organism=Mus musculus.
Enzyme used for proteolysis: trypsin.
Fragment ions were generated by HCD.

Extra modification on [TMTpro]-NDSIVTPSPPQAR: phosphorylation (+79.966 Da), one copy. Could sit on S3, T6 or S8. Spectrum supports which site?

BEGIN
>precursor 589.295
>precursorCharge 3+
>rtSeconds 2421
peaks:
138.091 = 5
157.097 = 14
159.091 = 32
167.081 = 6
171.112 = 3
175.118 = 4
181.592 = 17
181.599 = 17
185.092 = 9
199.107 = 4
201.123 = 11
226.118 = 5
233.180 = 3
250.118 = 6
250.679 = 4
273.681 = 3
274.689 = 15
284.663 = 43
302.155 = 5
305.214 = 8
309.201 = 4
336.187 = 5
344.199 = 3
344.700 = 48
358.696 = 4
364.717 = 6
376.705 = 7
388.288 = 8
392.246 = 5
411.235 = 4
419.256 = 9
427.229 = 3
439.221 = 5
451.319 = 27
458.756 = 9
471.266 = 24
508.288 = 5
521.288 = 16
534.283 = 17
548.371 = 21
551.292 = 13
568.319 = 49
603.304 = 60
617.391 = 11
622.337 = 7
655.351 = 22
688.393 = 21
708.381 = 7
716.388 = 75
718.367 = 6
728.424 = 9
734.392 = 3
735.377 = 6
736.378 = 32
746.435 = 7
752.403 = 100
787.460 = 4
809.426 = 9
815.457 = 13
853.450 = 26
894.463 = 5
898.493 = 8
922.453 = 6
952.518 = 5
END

Site = S3; peptide = [TMTpro]-NDS[Phospho]IVTPSPPQAR. Compatible with y8++ at 427.229, y8 at 853.450 and y9 at 952.518: S3. Not compatible: T6. Looking at y6 at 655.351, y7 at 752.403 and y8 at 853.450, the match is with S3, not with S8.

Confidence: very high, 99%
Ions assigned:
mz,ion
157.097,int PS-CO
167.081,int PS-H2O
171.112,int TP-CO
175.118,y1
185.092,int PS
199.107,int TP
201.123,int VT
226.118,int PQ
284.663,y5++
305.214,intact tag
376.705,y7++
419.256,b1
427.229,y8++
471.266,y4
534.283,b2
551.292,y5-NH3
568.319,y5
603.304,b3-H3PO4
655.351,y6
716.388,b4-H3PO4
734.392,y7-H2O
735.377,y7-NH3
752.403,y7
815.457,b5-H3PO4
853.450,y8
952.518,y9